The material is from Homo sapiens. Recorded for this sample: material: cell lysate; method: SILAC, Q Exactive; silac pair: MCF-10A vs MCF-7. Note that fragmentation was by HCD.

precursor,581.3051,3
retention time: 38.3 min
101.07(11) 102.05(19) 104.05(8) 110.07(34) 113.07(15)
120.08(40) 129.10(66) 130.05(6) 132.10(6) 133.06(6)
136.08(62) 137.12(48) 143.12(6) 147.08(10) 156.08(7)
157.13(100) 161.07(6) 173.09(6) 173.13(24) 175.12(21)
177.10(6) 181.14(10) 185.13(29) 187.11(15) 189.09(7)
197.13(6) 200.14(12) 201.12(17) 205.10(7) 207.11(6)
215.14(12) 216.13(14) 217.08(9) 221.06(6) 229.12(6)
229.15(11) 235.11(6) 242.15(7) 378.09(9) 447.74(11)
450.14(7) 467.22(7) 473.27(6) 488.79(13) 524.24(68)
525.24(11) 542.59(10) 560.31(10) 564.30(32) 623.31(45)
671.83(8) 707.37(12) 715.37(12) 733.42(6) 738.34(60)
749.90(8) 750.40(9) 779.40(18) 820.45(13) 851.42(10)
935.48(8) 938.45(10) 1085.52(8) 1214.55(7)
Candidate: AISKKEFSIDVGYER (confidence 99%)
Modified residues: none; Chemical formula: C78H124N20O25; Monoisotopic mass: 1740.9046 Da; Mass error: -6.4 ppm; Cleavages seen: 11 of 14; Protein: Actin-related protein 3 (ACTR3, P61158); Protein positions: 261-275; Organism: Homo sapiens
Assigned peaks: 157.13 a2 | 524.24 y4 | 136.08 immonium Y | 738.34 y6 | 623.31 y5 | 120.08 immonium F | 185.13 b2 | 173.13 internal-IS-CO | 175.12 y1 | 102.05 immonium E | 779.40 y13^2 | 201.12 internal-IS | 216.13 internal-SK | 938.45 y8 | 851.42 y7 | 560.31 b10^2 | 671.83 y11^2 | 1085.52 y9 | 467.22 y3 | 1214.55 y10 | 207.11 internal-FS-CO | 235.11 internal-FS | 473.27 internal-SKKE | 229.12 internal-ID